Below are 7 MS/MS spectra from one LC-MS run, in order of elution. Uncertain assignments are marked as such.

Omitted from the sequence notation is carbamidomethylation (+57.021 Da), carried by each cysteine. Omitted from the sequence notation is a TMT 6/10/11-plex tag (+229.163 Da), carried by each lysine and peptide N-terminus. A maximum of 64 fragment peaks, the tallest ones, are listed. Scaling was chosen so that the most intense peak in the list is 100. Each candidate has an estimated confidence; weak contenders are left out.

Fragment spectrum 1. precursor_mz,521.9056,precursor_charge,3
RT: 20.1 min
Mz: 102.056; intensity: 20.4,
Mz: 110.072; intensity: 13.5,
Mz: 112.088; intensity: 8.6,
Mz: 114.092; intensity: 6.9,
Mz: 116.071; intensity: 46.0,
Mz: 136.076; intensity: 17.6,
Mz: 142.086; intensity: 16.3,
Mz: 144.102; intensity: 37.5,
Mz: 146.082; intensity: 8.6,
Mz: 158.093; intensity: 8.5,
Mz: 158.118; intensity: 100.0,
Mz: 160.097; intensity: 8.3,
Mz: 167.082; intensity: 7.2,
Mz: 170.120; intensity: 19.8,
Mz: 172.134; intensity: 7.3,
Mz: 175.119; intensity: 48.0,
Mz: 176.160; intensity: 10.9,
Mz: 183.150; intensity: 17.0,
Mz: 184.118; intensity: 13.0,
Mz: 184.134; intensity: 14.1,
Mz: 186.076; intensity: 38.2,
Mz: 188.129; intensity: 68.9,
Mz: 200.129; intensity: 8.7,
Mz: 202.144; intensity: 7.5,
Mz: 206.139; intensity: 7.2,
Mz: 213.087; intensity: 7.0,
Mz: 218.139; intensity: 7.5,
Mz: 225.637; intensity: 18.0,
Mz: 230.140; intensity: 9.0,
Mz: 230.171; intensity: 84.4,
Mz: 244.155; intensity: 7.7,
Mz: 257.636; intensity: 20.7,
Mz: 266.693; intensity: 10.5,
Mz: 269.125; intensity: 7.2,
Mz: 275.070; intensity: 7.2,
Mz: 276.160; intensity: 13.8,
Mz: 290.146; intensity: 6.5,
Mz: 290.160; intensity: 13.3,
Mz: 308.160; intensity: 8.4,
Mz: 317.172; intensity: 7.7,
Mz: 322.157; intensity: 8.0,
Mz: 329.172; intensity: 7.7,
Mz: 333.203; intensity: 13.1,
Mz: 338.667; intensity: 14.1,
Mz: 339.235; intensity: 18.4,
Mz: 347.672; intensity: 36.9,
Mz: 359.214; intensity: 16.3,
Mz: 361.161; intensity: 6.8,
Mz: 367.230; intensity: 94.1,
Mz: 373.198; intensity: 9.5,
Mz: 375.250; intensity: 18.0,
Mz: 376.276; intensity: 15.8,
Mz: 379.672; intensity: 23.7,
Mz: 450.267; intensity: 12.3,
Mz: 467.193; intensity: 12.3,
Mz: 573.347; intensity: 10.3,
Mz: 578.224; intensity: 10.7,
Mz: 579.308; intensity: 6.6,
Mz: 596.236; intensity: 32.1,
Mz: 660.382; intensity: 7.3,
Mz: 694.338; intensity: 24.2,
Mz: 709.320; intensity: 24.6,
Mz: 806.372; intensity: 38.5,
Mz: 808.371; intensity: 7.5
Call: HM[+15.9949]EDPLEM[+31.9898]ER
Conf.: high, 85%
Other candidates: nothing close
Ions assigned: b_1 at 367.23 | tag ion at 230.17 | y_1 at 175.12 | y_6 at 806.37 | y_4 at 596.24 | y_5 at 709.32 | b_4-CH4SO at 694.34 | b_4++ at 379.67 | b_2++ at 257.64 | imm. E at 102.06 | a_1 at 339.24 | imm. H at 110.07 | b_1++ at 184.12 | b_2-CH4SO at 450.27 | y_3 at 467.19 | y_4-H2O at 578.22 | imm. R-NH3 at 112.09 | y_1-NH3 at 158.09 | b_3++ at 322.16 | b_3-CH4SO at 579.31

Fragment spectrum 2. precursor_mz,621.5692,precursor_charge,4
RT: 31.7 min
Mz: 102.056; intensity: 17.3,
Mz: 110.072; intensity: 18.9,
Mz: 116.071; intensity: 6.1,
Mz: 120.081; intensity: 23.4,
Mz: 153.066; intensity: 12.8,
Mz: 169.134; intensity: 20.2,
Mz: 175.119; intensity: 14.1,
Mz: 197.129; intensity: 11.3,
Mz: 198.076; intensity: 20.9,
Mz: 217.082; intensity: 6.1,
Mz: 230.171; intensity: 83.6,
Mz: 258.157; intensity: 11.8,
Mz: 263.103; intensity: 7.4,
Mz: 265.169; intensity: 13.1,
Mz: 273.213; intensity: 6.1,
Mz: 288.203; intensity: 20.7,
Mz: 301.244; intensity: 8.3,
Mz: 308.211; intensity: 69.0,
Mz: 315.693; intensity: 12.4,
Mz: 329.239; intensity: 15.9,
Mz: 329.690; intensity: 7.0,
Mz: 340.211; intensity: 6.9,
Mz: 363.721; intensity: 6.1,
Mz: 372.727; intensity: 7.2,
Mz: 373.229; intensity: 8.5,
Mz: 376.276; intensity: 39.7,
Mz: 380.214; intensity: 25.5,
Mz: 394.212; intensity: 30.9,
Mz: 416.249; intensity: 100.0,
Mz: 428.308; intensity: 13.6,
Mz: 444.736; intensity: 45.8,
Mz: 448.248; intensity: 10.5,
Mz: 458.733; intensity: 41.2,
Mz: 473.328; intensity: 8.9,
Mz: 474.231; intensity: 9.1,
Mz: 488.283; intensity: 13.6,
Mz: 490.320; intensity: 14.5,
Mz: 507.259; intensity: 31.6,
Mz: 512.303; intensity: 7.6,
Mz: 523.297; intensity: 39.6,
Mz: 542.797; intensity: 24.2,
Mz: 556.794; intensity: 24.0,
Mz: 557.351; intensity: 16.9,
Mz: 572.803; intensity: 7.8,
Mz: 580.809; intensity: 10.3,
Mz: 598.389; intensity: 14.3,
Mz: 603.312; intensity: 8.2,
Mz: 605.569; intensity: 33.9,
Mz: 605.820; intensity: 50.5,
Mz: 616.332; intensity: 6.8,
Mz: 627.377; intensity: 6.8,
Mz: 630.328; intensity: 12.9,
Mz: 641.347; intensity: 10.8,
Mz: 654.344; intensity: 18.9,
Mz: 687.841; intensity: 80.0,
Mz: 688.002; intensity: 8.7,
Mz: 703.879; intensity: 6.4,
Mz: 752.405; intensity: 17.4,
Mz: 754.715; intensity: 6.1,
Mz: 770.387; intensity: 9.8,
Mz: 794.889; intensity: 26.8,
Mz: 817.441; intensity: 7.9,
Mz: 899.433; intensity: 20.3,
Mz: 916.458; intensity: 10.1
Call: E[+14.0157]REEEPVFDVDSEM[+15.9949]RK
Conf.: high, 90%
Other candidates: nothing close
Ions assigned: y_5-CH4SO++ at 416.25 | tag ion at 230.17 | b_9++ at 687.84 | y_3-CH4SO++ at 308.21 | precursor-CH4SO++++ isotope at 605.82 | b_5++ at 458.73 | y_1 at 376.28 | precursor-CH4SO++++ at 605.57 | b_6++ at 507.26 | b_4++ at 394.21 | b_11++ at 794.89 | b_7++ at 556.79 | imm. F at 120.08 | b_5-NH3 at 899.43 | imm. E at 102.06 | b_2++ at 265.17 | b_8++ at 630.33 | b_3-NH3 at 641.35 | y_5++ at 448.25 | b_5 at 916.46 | b_4-NH3 at 770.39 | b_1 at 373.23 | b_2-NH3 at 512.30 | b_3++ at 329.69 | y_3++ at 340.21

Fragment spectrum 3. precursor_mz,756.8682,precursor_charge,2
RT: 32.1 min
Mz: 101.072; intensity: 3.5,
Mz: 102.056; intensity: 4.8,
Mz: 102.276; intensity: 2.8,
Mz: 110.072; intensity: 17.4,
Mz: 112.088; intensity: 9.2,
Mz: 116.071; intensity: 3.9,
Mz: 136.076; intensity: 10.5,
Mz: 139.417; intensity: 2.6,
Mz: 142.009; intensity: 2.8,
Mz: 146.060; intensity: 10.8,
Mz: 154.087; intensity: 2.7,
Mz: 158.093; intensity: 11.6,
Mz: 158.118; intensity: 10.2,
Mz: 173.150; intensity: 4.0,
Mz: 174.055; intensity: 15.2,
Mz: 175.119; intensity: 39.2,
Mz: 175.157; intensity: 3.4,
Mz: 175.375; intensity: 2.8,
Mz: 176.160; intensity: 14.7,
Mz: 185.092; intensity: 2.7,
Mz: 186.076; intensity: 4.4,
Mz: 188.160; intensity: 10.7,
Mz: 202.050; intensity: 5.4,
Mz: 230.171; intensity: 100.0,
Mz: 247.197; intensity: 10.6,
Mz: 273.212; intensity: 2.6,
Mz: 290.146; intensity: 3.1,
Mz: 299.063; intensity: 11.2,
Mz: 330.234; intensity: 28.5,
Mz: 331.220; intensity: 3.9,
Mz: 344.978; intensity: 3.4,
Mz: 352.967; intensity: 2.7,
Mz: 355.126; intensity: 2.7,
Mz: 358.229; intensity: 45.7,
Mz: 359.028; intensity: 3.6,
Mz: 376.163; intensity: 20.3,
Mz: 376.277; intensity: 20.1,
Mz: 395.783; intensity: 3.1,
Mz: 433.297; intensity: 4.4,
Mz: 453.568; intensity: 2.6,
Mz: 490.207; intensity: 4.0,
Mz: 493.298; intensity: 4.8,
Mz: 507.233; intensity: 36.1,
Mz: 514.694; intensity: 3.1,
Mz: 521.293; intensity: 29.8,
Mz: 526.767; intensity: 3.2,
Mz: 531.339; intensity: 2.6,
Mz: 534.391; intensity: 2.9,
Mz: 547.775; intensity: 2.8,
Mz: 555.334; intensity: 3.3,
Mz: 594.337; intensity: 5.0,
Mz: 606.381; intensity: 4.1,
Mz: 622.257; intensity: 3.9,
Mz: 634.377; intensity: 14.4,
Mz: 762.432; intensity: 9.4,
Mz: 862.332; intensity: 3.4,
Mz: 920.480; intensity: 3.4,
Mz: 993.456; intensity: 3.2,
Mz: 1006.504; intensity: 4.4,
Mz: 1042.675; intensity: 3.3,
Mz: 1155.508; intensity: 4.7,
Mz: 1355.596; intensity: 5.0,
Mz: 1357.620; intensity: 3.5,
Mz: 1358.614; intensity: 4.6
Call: QYIQEDNW[+31.9898]R
Conf.: high, 90%
Other candidates: nothing close
Ions assigned: tag ion at 230.17 | b_1 at 358.23 | y_1 at 175.12 | y_3 at 507.23 | b_2 at 521.29 | a_1 at 330.23 | y_2-NH3 at 376.16 | b_3 at 634.38 | y_1-NH3 at 158.09 | imm. Y at 136.08 | b_4 at 762.43 | imm. R-NH3 at 112.09 | a_2 at 493.30 | imm. E at 102.06 | y_8 at 1155.51 | b_6 at 1006.50 | a_3 at 606.38 | y_3-NH3 at 490.21 | y_4 at 622.26 | imm. Q at 101.07 | y_6-NH3 at 862.33

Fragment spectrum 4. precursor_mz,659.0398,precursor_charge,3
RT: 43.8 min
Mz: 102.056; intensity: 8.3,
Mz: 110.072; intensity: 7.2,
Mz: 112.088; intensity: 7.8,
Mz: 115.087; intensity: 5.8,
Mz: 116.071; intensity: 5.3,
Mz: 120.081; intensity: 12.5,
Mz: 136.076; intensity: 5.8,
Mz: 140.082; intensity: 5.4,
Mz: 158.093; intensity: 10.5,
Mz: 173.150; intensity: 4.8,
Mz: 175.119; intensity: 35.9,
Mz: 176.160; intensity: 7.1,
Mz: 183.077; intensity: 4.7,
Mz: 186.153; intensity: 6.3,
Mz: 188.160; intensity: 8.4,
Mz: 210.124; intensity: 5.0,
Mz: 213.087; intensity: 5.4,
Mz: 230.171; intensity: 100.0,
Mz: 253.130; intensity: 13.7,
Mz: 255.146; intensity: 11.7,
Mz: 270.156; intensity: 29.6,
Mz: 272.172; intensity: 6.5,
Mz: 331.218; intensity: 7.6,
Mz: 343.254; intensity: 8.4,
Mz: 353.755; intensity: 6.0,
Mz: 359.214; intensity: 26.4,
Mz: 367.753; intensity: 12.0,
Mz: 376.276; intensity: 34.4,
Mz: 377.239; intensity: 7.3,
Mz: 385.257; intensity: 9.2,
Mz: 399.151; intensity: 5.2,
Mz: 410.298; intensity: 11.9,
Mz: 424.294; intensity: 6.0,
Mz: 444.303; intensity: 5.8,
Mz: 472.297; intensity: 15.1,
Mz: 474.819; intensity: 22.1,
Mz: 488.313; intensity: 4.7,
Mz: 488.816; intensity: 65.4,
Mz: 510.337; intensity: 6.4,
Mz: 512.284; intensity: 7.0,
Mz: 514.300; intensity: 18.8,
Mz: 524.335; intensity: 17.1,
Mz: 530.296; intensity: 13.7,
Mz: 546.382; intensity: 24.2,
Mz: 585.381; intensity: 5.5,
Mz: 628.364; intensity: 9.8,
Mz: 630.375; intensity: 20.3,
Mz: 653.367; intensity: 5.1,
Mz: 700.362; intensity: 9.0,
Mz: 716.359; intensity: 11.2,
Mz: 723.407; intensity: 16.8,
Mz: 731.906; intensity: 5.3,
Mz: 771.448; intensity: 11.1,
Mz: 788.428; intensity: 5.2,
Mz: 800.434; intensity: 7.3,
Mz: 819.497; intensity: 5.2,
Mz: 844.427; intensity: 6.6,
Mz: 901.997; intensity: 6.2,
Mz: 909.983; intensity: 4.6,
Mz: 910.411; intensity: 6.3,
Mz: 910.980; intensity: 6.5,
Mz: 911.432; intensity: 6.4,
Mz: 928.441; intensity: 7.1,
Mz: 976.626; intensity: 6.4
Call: none found

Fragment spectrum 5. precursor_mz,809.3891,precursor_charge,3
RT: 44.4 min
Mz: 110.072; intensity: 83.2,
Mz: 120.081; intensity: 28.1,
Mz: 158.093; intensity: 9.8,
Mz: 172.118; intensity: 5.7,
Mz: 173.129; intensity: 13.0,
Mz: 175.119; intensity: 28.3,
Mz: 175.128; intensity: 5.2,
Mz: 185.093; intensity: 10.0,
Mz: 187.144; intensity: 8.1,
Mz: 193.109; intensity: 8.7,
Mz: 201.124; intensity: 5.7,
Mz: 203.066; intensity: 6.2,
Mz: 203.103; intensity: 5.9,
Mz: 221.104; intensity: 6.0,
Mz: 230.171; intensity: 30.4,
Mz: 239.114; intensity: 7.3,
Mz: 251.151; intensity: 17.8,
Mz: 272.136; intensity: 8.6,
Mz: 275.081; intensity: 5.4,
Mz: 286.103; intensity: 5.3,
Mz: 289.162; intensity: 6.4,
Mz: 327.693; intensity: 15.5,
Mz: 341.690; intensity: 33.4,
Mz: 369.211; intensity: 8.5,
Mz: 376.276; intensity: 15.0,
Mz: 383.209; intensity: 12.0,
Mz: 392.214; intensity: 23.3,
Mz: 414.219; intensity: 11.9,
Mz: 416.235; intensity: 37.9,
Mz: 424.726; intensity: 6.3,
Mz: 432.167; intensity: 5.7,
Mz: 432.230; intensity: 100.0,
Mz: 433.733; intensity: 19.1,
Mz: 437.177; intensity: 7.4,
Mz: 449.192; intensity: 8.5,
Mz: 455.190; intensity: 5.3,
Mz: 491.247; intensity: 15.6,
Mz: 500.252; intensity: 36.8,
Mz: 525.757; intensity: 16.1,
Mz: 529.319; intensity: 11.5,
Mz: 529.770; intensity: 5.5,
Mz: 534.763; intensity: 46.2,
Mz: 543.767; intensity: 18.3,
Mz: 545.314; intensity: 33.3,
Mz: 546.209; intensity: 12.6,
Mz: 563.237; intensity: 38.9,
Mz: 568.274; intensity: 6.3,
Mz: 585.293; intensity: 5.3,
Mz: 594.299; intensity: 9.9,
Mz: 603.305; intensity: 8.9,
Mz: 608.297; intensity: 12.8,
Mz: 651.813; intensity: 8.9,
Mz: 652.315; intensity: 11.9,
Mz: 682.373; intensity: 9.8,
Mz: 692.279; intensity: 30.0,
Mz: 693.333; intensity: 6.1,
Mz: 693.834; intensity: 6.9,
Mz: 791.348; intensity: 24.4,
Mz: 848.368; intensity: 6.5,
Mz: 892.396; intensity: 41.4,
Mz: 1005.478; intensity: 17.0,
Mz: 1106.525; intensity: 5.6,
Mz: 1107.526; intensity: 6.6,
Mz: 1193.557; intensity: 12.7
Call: ADIH[+15.9949]TTDSFSTLTVENCNR
Conf.: low, 60%
Other candidates: nothing close
Ions assigned: imm. H at 110.07 | b_8-H2O++ at 534.76 | y_7 at 892.40 | y_4 at 563.24 | b_2 at 416.24 | b_7++ at 500.25 | b_4++ at 341.69 | tag ion at 230.17 | y_5 at 692.28 | y_1 at 175.12 | imm. F at 120.08 | y_6 at 791.35 | b_5++ at 392.21 | b_6-H2O++ at 433.73 | b_8++ at 543.77 | y_8 at 1005.48 | b_7-H2O++ at 491.25 | int. TV-CO at 173.13 | b_9-H2O++ at 608.30 | y_10 at 1193.56 | y_4-NH3 at 546.21 | b_5-H2O++ at 383.21 | b_10-H2O++ isotope at 652.32 | b_3 at 529.32 | int. TT-H2O at 185.09 | y_1-NH3 at 158.09 | b_4 at 682.37 | b_10-H2O++ at 651.81 | y_2-NH3 at 272.14 | y_3 at 449.19 | y_9 isotope at 1107.53 | y_2 at 289.16 | int. DS at 203.07 | int. TT at 203.10 | y_3-NH3 at 432.17 | int. TV at 201.12 | y_9 at 1106.53 | int. NC at 275.08

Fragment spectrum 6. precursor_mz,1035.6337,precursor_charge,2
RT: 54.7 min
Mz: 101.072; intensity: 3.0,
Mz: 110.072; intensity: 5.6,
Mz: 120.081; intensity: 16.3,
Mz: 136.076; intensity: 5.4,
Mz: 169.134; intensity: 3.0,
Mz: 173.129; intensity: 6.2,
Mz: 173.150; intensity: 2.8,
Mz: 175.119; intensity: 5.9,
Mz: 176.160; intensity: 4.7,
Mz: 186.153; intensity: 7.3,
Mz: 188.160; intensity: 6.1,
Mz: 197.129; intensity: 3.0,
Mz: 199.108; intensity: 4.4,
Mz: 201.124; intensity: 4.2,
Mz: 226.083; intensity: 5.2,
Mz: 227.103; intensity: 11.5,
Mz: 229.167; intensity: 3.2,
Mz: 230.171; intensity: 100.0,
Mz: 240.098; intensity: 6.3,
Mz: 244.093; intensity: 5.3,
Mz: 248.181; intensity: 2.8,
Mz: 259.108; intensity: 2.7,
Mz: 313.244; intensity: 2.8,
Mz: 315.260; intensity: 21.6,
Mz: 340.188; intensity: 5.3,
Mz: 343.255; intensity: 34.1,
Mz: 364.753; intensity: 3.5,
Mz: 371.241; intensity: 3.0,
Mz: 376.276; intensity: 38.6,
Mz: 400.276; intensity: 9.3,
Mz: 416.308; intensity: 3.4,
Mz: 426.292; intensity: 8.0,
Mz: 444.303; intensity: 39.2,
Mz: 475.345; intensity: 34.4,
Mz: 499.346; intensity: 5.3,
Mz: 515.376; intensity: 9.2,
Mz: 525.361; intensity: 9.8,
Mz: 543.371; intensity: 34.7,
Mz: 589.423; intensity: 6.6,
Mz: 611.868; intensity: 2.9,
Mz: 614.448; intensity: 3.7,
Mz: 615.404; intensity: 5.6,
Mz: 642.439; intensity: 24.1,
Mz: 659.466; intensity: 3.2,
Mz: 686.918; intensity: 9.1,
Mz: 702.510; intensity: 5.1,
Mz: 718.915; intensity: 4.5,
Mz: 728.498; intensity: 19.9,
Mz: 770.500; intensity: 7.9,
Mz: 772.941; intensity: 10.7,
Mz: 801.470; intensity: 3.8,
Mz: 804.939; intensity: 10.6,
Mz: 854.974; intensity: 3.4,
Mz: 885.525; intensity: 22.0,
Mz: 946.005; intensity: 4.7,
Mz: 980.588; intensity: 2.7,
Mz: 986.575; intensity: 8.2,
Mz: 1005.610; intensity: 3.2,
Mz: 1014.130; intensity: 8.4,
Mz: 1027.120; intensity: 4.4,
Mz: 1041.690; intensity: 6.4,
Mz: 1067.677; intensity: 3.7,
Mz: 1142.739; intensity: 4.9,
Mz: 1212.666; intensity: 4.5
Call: ITVVQDTPEILRVK selected as M+1
Conf.: high, 90%
Other candidates: nothing close
Ions assigned: tag ion at 230.17 | b_2 at 444.30 | y_1 at 376.28 | b_3 at 543.37 | y_2 at 475.35 | b_1 at 343.26 | b_4 at 642.44 | b_6 at 885.53 | a_1 at 315.26 | int. PE at 227.10 | b_3-H2O at 525.36 | a_3 at 515.38 | b_7 at 986.58 | b_2-H2O at 426.29 | b_5 at 770.50 | int. TV-CO at 173.13 | int. QD at 244.09 | int. PEI at 340.19 | b_9 at 1212.67 | int. TP at 199.11 | int. TV at 201.12 | a_4 at 614.45 | a_2 at 416.31 | imm. Q at 101.07

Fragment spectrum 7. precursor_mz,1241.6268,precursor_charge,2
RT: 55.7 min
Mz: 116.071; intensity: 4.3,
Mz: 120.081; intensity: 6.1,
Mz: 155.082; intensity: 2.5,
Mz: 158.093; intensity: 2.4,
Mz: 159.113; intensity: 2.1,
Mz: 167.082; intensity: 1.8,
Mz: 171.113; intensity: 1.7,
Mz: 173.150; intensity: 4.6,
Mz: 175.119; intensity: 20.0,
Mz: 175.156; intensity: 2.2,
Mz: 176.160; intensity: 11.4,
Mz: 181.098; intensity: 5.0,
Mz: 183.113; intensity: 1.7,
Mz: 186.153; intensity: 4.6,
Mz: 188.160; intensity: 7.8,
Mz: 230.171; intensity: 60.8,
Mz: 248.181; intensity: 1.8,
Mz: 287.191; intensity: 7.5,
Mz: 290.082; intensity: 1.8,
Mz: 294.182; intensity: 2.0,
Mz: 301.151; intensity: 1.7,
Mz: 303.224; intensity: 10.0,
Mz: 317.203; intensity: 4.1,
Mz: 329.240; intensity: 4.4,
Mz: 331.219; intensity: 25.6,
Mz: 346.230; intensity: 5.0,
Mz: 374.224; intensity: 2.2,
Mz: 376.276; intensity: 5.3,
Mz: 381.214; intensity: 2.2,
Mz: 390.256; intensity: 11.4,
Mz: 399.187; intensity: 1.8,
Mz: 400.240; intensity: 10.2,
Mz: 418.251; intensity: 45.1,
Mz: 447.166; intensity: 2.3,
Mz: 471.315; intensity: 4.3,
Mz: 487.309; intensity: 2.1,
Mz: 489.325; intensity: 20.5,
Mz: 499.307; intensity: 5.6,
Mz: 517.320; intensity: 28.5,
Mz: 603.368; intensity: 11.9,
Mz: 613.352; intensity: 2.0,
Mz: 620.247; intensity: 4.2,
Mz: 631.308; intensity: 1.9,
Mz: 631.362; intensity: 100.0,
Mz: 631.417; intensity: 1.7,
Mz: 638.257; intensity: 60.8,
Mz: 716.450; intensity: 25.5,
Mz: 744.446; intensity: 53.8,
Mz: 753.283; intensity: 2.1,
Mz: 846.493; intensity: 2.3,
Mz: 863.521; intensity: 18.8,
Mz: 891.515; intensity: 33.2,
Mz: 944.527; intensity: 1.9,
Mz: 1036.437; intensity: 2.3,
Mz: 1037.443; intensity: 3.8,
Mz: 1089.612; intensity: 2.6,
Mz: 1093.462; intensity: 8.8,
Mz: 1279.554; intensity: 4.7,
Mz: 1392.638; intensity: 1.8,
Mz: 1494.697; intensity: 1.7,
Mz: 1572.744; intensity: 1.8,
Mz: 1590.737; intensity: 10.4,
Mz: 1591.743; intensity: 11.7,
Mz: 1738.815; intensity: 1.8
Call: TSVNLFPTISVGPSVDSSCER selected as M+1
Conf.: high, 90%
Other candidates: nothing close
Ions assigned: b_4 at 631.36 | y_5 at 638.26 | tag ion at 230.17 | b_5 at 744.45 | b_2 at 418.25 | b_6 at 891.52 | b_3 at 517.32 | b_1 at 331.22 | a_5 at 716.45 | a_3 at 489.33 | y_1 at 175.12 | a_6 at 863.52 | a_4 at 603.37 | y_15 isotope at 1591.74 | a_2 at 390.26 | y_15 at 1590.74 | b_2-H2O at 400.24 | a_1 at 303.22 | y_10 at 1093.46 | imm. F at 120.08 | b_3-H2O at 499.31 | y_12 at 1279.55 | y_5-H2O at 620.25 | y_9 isotope at 1037.44 | b_8 at 1089.61 | int. GP at 155.08 | y_1-NH3 at 158.09 | y_3-NH3 at 447.17 | y_9 at 1036.44 | y_6 at 753.28 | b_4-H2O at 613.35 | y_15-H2O at 1572.74 | y_13 at 1392.64 | int. PSVD at 399.19 | int. CE at 290.08 | int. SVN at 301.15

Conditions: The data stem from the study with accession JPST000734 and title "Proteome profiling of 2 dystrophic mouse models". In terms of species, the sample is from Mus musculus. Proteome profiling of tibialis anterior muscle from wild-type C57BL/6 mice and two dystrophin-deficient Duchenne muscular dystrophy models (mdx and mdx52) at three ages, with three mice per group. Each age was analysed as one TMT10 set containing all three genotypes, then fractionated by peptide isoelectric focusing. Muscle cryosections lysed in SDS, filter-aided digestion with trypsin, TMT10plex labelling, IPG-IEF pH 3.7-4.9 peptide fractionation; nanoLC C18 with DMSO/formic acid gradient, Q Exactive data-dependent top-5 HCD. Recorded for this sample: strain: C57BL/6 background; material: tibialis anterior muscle; health: mixed: healthy and Duchenne muscular dystrophy models; time: 80 weeks of age; multiplexed genotypes: wild type, mdx, mdx52 (3 mice each); fraction: IEF fraction 41. Digestion: trypsin. MS2 spectra: HCD, acquired on Q Exactive.